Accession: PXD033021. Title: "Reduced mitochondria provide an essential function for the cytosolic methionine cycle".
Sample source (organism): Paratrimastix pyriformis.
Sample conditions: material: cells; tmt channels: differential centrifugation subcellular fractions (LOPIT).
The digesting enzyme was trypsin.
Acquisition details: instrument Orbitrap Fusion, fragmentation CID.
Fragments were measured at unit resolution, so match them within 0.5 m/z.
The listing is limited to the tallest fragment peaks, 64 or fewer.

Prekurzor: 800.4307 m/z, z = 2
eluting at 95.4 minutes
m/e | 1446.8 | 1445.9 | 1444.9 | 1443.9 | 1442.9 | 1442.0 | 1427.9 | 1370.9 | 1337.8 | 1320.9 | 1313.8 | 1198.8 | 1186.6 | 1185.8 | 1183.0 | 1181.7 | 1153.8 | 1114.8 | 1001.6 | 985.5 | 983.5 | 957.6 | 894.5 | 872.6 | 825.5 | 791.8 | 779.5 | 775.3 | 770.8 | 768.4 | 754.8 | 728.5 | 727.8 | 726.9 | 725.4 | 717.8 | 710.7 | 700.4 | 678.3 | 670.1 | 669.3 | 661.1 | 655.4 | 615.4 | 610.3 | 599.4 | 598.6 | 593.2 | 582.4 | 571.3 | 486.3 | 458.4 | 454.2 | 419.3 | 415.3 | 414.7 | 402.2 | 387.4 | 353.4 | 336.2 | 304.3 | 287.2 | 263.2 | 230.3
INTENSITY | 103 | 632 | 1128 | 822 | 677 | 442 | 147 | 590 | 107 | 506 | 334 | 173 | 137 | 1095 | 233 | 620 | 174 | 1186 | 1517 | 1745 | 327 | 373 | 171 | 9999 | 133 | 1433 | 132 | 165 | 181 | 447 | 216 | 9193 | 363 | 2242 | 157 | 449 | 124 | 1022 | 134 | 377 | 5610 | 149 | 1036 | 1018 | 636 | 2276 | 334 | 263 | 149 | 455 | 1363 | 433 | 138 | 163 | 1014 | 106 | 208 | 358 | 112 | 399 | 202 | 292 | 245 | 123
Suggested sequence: (+229.16)-GQALEPC(+57.02)PVRPF [99%]
Mods: a TMT 6/10/11-plex tag on the N-terminus and carbamidomethylation on C7 | Precursor mass error: +1.7 ppm | Explained intensity: 76% | Cleavages seen: 8 of 11 | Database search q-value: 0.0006 | Observed mass: 1598.847 Da
Labelled peaks: 263.2 = y2, 287.2 = b1, 387.4 = a2, 402.2 = y3-NH3, 415.3 = b2, 419.3 = y3, 458.4 = a3, 486.3 = b3, 571.3 = a4, 582.4 = b4-NH3, 599.4 = b4, 615.4 = y5, 669.3 = b10 2+, 700.4 = a5, 728.5 = b5, 791.8 = p-H2O 2+, 872.6 = y7, 957.6 = a7, 983.5 = y8-H2O, 985.5 = b7, 1001.6 = y8, 1114.8 = y9, 1181.7 = b9, 1185.8 = y10, 1186.6 = y10 M+1, 1313.8 = y11, 1320.9 = b10-NH3, 1337.8 = b10